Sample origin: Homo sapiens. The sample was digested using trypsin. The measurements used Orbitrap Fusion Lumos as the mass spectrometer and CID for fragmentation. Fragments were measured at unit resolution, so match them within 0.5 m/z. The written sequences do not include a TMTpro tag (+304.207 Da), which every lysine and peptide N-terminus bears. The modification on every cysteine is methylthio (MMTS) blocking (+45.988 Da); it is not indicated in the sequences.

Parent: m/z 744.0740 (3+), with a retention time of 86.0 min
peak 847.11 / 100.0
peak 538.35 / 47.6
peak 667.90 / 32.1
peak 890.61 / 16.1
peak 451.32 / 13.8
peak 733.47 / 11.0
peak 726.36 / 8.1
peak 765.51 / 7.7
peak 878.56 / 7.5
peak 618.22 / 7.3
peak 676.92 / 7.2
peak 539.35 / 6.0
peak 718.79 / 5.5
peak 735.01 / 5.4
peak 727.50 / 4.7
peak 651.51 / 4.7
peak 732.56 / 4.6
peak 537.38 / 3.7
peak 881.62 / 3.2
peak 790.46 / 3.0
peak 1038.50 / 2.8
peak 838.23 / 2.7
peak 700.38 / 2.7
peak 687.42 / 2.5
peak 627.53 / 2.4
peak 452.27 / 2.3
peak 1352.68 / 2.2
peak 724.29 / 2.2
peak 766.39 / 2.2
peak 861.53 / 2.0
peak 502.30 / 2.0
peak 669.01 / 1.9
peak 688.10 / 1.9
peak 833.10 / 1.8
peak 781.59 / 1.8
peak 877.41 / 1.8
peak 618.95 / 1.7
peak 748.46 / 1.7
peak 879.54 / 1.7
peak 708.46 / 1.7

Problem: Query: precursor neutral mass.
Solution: The neutral mass is 2229.200 Da, from (m/z − 1.00728) × 3.

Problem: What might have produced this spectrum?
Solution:
#1 EINDCIGGTVLNISK | 99%

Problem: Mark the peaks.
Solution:
451.32 → y1
452.27 → y1 13C
538.35 → y2
627.53 → b9^2
651.51 → y3
667.90 → b10-18^2
676.92 → b10^2
733.47 → b11^2
765.51 → y4
766.39 → y4 13C
790.46 → b12^2
847.11 → b13^2
861.53 → y5-17
878.56 → y5
879.54 → y5 13C
881.62 → b14-18^2
890.61 → b14^2
1038.50 → b6
1352.68 → b10